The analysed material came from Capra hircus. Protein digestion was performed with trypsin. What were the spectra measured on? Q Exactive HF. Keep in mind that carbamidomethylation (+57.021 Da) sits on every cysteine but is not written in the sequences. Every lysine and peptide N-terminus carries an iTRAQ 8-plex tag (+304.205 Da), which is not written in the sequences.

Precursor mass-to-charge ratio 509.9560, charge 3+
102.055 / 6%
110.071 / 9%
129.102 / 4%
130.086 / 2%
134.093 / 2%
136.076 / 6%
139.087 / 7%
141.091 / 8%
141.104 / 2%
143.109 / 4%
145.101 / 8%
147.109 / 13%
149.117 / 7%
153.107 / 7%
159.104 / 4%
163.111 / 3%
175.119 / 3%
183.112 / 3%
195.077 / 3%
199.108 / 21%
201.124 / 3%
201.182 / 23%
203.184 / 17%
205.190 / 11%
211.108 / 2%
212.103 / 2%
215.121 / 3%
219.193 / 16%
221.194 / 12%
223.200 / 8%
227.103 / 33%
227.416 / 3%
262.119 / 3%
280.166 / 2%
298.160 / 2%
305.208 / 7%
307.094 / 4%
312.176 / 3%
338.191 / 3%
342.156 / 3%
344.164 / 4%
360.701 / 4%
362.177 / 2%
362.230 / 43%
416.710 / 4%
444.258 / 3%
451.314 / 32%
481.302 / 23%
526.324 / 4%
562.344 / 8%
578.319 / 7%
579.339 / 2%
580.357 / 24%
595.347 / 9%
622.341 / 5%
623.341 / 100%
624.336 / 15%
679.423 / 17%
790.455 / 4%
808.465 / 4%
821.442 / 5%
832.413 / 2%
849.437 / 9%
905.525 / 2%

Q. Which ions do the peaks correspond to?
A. 451.314 y1, 580.357 y2, 679.423 y3, 808.465 y4, 905.525 y5, 362.230 b1, 623.341 b3, 849.437 b5, 562.344 y2-18, 790.455 y4-18, 444.258 y5-18^2+, 832.413 b5-17, 481.302 a2, 595.347 a3, 821.442 a5, 199.108 int. PE-28, 212.103 int. NP, 227.103 int. PE, 262.119 int. FN, 102.055 immonium E, 305.208 tag ion

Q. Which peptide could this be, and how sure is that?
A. {"GFNPEVEK": "high"}

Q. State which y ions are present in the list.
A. y1, y2, y3, y4 and y5.